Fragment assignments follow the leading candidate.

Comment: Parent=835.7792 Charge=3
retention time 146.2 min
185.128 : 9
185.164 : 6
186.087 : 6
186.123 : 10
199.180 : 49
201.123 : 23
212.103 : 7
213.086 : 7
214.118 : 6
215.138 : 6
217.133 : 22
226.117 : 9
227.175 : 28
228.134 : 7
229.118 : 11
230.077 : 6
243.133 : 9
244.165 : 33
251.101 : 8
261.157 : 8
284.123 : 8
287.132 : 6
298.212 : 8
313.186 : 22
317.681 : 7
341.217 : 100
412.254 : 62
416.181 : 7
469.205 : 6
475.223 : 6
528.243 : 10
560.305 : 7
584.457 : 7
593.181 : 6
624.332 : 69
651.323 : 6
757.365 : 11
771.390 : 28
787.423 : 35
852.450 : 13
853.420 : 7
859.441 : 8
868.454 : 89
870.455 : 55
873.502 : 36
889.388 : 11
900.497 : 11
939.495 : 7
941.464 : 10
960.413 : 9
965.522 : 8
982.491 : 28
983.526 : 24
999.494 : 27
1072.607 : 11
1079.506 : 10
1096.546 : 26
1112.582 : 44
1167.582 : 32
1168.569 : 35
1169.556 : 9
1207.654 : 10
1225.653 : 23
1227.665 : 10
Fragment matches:
- 244.165: y2 +PK
- 341.217: y3 +P
- 412.254: y4 +A
- 624.332: y6 +PD
- 868.454: y8 +PF
- 982.491: y9 +N
- 1096.546: y10 +N
- 1167.582: y11 +A
- 227.175: b2 +LL
- 771.390: b7
- 870.455: b8 +V
- 983.526: b9 +L
- 1112.582: b10 +E
- 1225.653: b11 +L
- 1079.506: y10-NH3
- 852.450: b8-H2O
- 853.420: b8-NH3
- 965.522: b9-H2O
- 1207.654: b11-H2O
- 199.180: a2
- 185.128: int(IA)
- 186.087: int(GQ)
- 201.123: int(EV-CO)
- 212.103: int(NP)
- 213.086: int(PD)
- 215.138: int(LT)
- 229.118: int(EV)
- 243.133: int(LE)
- 284.123: int(PDA)
- 287.132: int(TGQ)
- 298.212: int(LIA)
- 528.243: int(PFPDA)
Ranked matches:
#1 LLTGQEEVLELIANNPFPDAPPK	0.99
Theoretical neutral mass: 2504.3163 Da
Mass error: -0.2 ppm
Matched intensity: 69%
Bonds covered: 14 of 22
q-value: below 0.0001
Source protein: Lipase maturation factor (MEDL_9336, A0A8S3QCE1)
Protein positions: 264-286
Order taken from the database: T3-E7, P16-F17, P18-D19, P22-K23

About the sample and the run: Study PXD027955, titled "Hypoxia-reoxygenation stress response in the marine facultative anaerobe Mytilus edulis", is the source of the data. The sample derives from Mytilus edulis. Sample details: material: digestive gland mitochondria; extract: phosphoprotein enrichment; treatment: hypoxia-reoxygenation (10 min anoxia, 15 min reoxygenation). Enzymatic digestion was performed using trypsin. Analysis was carried out on Q Exactive.